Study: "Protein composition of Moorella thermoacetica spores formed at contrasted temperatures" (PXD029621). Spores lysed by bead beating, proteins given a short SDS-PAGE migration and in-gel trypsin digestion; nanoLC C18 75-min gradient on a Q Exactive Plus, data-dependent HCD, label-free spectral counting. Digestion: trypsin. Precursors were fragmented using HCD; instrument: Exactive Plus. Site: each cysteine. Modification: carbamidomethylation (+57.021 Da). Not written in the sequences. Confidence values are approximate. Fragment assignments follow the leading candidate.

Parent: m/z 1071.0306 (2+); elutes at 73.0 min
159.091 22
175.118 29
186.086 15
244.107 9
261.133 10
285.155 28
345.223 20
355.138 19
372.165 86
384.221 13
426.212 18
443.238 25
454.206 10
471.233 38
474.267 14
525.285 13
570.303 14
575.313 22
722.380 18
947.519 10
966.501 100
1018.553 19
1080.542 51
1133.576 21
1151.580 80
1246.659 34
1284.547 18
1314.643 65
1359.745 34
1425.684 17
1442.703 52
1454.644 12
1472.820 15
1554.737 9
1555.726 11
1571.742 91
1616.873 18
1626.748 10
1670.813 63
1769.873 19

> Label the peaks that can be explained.
159.091  immonium W
175.118  y1
186.086  internal GQ
244.107  b2
285.155  internal GQV
345.223  y3
355.138  b3-NH3
372.165  b3
384.221  internal GQVV
443.238  a4
454.206  b4-NH3
471.233  b4
474.267  y4
570.303  b5
575.313  y5
722.380  y6
966.501  y8
1080.542  y9
1133.576  y10-H2O
1151.580  y10
1314.643  y11
1425.684  y12-NH3
1442.703  y12
1571.742  y13
1670.813  y14
1769.873  y15

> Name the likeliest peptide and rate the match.
WGQVVEQYANPFFTEAVR (prob. 0.99)

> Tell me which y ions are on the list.
y1, y3, y4, y5, y6, y8, y9, y10, y11, y12, y13, y14 and y15.

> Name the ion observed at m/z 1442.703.
m/z 1442.703 = y12; the last 12 residues (QYANPFFTEAVR), charge 1+.

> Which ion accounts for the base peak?
That's y8 at m/z 966.501, in other words the last 8 residues (PFFTEAVR), charge 1+.

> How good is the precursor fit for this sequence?
The calculated m/z comes out at 1071.0262, for an error of +4.1 ppm.